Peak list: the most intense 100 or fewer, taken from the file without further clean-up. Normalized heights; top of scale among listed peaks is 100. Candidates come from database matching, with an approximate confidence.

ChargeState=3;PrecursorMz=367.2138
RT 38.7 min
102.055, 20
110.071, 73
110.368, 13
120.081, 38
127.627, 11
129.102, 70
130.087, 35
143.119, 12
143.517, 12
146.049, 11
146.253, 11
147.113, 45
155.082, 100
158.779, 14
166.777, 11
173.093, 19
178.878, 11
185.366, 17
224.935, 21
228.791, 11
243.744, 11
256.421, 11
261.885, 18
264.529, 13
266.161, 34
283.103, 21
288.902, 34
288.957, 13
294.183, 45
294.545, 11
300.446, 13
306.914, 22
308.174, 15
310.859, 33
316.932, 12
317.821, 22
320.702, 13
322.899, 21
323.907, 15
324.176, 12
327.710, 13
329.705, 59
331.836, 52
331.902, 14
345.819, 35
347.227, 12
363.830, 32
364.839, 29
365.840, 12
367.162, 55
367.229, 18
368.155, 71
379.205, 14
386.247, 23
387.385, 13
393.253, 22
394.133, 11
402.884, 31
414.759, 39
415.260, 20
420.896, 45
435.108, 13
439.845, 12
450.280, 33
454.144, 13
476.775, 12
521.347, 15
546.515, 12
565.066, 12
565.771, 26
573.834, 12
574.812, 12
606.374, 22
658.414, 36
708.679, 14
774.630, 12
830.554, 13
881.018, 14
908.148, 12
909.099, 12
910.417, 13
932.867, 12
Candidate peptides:
  EAAGLHKVFK: secure
Modified residues: none | Molecular formula: C51H82N14O13 | Monoisotopic mass: 1098.6186 Da | Bond coverage: 8 of 9 | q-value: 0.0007 | From protein: DNA topoisomerase 2-beta (TOP2B, Q02880) | Position in protein: 1002-1011 | Species: Homo sapiens | Neutral mass: 1098.620 Da | Residues whose order the peaks leave open: E1-A2
Peak annotations: y(1) at 147.113, y(2) at 294.183, y(3) at 393.253, y(4) at 521.347, y(5) at 658.414, y(5)(2+) at 329.705, y(6)(2+) at 386.247, y(7)(2+) at 414.759, y(8)(2+) at 450.280, y(1)-H2O at 129.102, y(1)-NH3 at 130.087, a(1) at 102.055, a(2) at 173.093, int GLH at 308.174, imm(H) at 110.071, imm(F) at 120.081, y(7)(2+) isotope at 415.260

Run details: The material is from Homo sapiens. Sample details: material: peripheral blood mononuclear cells; clinical group: acute myeloid leukemia; extract: HLA-bound peptides (immunoprecipitation). The samples were not digested with a protease. Method used for fragmentation: HCD.